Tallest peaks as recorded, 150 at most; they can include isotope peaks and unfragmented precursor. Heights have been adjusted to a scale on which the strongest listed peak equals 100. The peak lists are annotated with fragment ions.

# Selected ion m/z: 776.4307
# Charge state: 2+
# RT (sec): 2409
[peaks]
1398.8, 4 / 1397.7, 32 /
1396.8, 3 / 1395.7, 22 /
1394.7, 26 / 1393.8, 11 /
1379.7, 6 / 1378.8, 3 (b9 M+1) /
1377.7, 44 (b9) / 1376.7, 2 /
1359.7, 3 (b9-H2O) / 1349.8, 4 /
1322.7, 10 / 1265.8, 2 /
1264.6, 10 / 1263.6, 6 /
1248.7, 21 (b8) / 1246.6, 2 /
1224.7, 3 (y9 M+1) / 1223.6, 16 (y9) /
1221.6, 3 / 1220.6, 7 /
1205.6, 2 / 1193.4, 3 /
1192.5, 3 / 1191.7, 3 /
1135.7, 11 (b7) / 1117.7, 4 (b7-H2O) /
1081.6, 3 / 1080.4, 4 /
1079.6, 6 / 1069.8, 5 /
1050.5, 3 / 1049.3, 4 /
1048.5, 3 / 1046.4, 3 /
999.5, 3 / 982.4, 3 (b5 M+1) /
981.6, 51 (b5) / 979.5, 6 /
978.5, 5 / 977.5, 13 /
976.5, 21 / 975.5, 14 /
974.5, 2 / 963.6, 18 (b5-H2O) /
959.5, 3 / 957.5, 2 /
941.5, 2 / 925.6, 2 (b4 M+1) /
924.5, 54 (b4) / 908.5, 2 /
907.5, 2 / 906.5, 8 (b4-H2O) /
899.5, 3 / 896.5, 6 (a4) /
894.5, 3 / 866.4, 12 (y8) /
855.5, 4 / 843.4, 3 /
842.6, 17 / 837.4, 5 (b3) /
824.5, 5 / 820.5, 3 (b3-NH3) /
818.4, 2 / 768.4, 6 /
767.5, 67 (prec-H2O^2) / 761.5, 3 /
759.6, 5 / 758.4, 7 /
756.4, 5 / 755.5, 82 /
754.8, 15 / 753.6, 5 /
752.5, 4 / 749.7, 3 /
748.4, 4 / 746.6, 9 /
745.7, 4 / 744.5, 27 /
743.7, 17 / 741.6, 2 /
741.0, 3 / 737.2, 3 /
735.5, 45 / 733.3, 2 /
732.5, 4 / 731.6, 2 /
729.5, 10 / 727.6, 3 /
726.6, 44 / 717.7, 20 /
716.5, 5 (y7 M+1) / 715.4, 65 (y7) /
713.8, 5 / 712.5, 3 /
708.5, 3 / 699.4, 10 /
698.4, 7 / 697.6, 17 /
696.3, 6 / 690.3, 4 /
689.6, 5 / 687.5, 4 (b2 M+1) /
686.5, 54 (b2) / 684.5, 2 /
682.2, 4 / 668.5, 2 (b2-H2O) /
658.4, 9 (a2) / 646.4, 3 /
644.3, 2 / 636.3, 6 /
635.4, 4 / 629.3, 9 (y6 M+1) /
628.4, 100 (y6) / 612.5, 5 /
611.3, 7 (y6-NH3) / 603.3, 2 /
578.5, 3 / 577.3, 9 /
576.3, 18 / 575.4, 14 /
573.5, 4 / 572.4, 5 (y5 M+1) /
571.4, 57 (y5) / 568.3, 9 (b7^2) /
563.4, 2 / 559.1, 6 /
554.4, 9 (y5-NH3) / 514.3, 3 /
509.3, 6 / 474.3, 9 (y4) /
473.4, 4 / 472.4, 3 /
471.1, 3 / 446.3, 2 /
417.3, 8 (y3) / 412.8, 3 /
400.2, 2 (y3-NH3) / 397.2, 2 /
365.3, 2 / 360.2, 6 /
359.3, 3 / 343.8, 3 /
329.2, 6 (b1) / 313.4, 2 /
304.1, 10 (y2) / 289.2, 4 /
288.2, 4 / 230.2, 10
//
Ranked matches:
1) [+229.1629]-VK[+229.1629]C[+47.9847]SGPGLER (90%)
Theoretical neutral mass: 1550.8492 Da; Mass error: -1.5 ppm; Matched intensity: 46%; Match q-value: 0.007; Taxon: Homo sapiens; Observed mass: 1550.847 Da; Order not shown by the fragments: none

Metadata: Sample source (organism): Homo sapiens. Conditions of this sample: fraction: 5. Protein digestion was performed with trypsin. Instrument = Orbitrap Fusion Lumos; fragmentation = CID. Fragment tolerance: 0.5 m/z.